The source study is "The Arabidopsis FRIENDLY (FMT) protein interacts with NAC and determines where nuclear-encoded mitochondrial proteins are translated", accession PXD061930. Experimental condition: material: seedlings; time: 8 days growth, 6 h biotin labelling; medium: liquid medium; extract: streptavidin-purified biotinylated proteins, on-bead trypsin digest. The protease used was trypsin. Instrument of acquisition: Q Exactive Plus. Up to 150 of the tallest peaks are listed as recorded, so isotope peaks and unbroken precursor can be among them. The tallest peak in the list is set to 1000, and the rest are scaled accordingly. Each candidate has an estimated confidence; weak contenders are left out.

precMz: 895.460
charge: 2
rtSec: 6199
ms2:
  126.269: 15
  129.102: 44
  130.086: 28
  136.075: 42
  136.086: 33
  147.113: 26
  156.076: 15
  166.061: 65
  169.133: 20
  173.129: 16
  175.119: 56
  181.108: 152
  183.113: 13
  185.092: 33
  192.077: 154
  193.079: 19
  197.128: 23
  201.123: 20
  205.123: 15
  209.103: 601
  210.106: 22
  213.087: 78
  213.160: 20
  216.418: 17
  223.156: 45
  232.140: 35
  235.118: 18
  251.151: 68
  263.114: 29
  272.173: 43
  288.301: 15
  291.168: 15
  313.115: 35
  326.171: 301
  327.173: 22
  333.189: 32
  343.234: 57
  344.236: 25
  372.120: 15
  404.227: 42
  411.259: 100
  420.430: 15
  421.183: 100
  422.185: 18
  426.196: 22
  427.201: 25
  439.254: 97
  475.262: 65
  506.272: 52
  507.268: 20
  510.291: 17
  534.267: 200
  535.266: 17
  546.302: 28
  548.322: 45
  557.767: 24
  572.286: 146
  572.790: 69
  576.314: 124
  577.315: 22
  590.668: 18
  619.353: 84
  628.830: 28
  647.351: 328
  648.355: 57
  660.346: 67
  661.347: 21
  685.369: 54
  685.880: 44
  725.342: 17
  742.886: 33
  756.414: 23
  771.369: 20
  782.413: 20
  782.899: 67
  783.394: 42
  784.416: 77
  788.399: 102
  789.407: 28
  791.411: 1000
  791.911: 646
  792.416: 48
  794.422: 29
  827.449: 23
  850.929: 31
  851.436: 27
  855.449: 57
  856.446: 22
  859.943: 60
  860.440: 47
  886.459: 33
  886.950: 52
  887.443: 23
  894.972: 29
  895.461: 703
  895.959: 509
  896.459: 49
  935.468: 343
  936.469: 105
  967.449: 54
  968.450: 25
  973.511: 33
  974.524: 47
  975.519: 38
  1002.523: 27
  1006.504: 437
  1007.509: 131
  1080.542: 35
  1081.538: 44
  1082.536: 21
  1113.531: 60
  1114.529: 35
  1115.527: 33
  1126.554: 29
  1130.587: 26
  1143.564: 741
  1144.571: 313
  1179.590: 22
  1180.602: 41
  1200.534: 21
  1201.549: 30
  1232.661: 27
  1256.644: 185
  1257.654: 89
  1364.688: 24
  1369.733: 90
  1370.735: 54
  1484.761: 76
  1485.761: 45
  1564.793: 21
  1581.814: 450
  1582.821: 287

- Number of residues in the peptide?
  The peptide is 17 residues long.

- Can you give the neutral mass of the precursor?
  Subtract 1.00728 from the m/z and multiply the result by 2: 1788.905 Da.

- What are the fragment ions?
  y1 175.119, y2 232.140, y3 333.189, y4 404.227, y5 475.262, y6 546.302, y7 660.346, y8 788.399, y9 935.468, y10 1006.504, y11 1143.564, y11++ 572.286, y12 1256.644, y12++ 628.830, y13 1369.733, y13++ 685.369, y14 1484.761, y14++ 742.886, y15 1581.814, y15++ 791.411, y16++ 859.943, b2 209.103, b4 421.183, b5 534.267, b6 647.351, b7 784.416, b8 855.449, b9 1002.523, y8-NH3 771.369, y15-NH3 1564.793, y15-H2O++ 782.413, y15-NH3++ 782.899, y16-H2O++ 850.929, a2 181.108, a5 506.272, a6 619.353, a7 756.414, a8 827.449, a9 974.524, precursor-H2O++ 886.459, precursor-NH3++ 886.950, precursor++ 895.461, internal-PD-CO 185.092, internal-PD 213.087, internal-IH-CO 223.156, internal-HP 235.118, internal-IH 251.151, internal-PDL 326.171, internal-PDLI 439.254, internal-PDLIH 576.314, b2 isotope 210.106, internal-PDL isotope 327.173, b4 isotope 422.185, b5 isotope 535.266, y11++ isotope 572.790, internal-PDLIH isotope 577.315, b6 isotope 648.355, y7 isotope 661.347, y15-NH3++ isotope 783.394, y8 isotope 789.407, y15++ isotope 791.911, y15++ 2nd isotope 792.416, y16-H2O++ isotope 851.436, b8 isotope 856.446, y16++ isotope 860.440, precursor++ isotope 895.959, precursor++ 2nd isotope 896.459, y9 isotope 936.469, a9 isotope 975.519, y10 isotope 1007.509, y11 isotope 1144.571, y12 isotope 1257.654, y13 isotope 1370.735, y14 isotope 1485.761, y15 isotope 1582.821

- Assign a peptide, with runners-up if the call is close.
  AHPDLIHAFQNAAATGR (confident)

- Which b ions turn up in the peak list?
  b2, b4, b5, b6, b7, b8 and b9.

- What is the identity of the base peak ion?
  m/z 791.411: y15++, the last 15 residues (PDLIHAFQNAAATGR), charge 2+.

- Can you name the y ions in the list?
  y1, y2, y3, y4, y5, y6, y7, y8, y9, y10, y11, y12, y13, y14, y15 and y16.

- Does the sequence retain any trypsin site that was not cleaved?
  No, none.